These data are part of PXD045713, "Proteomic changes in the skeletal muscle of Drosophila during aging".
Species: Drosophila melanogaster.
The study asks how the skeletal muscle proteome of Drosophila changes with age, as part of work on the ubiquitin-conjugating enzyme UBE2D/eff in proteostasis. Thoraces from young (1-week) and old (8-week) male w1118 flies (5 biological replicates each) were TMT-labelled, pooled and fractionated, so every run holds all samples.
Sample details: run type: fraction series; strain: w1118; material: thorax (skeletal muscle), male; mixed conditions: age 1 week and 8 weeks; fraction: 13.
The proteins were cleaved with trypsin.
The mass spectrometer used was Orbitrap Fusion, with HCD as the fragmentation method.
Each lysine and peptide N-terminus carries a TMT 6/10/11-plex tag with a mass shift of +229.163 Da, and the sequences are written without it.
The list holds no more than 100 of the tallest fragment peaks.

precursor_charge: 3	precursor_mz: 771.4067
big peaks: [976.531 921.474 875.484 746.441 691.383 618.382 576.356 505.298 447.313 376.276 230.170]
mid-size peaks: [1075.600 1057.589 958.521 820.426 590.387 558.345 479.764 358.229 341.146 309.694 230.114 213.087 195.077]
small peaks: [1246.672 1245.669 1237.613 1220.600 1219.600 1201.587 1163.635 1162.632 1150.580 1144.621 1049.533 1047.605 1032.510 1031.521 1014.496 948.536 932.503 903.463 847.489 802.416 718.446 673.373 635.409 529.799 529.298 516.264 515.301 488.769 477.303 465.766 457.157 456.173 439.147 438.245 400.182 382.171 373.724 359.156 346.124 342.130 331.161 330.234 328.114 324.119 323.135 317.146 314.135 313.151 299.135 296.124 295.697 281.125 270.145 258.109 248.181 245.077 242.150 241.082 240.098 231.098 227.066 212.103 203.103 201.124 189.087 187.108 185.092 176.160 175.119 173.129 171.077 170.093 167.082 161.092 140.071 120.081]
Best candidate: QFIQETVSTQTEDEAK (confidence 99%)
Mods: only the fixed ones
Monoisotopic mass: 2311.1949 Da
Precursor mass error: +1.4 ppm
Matched intensity: 87%
Backbone bonds with an ion: 15 of 15
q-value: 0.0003
Species: Drosophila melanogaster
Precursor neutral mass: 2311.198 Da
Order taken from the database: none
Peak assignments: b3 = 618.382; b2 = 505.298; y1 = 376.276; y2 = 447.313; b4 = 746.441; b5 = 875.484; y4 = 691.383; y3 = 576.356; y6 = 921.474; b6 = 976.531; whole tag = 230.170; b6-H2O = 958.521; y5 = 820.426; b1 = 358.229; int(ET-H2O) = 213.087; b7 = 1075.600; int(QET-H2O) = 341.146; y3-H2O = 558.345; int(TQ) = 230.114; a3 = 590.387; b7-H2O = 1057.589; y5-H2O = 802.416; int(TQ-H2O) = 212.103; int(QE) = 258.109; y7-NH3 = 1032.510; y9 = 1237.613; b8 M+1 = 1163.635; a5 = 847.489; y7 = 1049.533; a2 = 477.303; b8 = 1162.632; int(ST-H2O) = 171.077; b8-H2O = 1144.621; a4 = 718.446; a6 = 948.536; int(ET) = 231.098; int(ET-CO) = 203.103; int(ED) = 245.077; a1 = 330.234; int(TV-CO) = 173.129; y6-H2O = 903.463; int(ST) = 189.087; y8 = 1150.580; a7 = 1047.605; int(TQT-H2O) = 313.151; y7-H2O = 1031.521; b9-H2O M+1 = 1246.672; int(STQ-H2O) = 299.135; y4-H2O = 673.373; int(TED) = 346.124; y9-H2O M+1 = 1220.600; int(TQT) = 331.161; int(ST-CO) = 161.092; b9-H2O = 1245.669; int(QET) = 359.156; int(QE-H2O) = 240.098; int(TV) = 201.124; y9-H2O = 1219.600; int(STQ) = 317.146; int(ED-H2O) = 227.066; Imm-F = 120.081; y7-H2O²⁺ = 516.264; int(IQ) = 242.150; int(VS) = 187.108; int(TED-H2O) = 328.114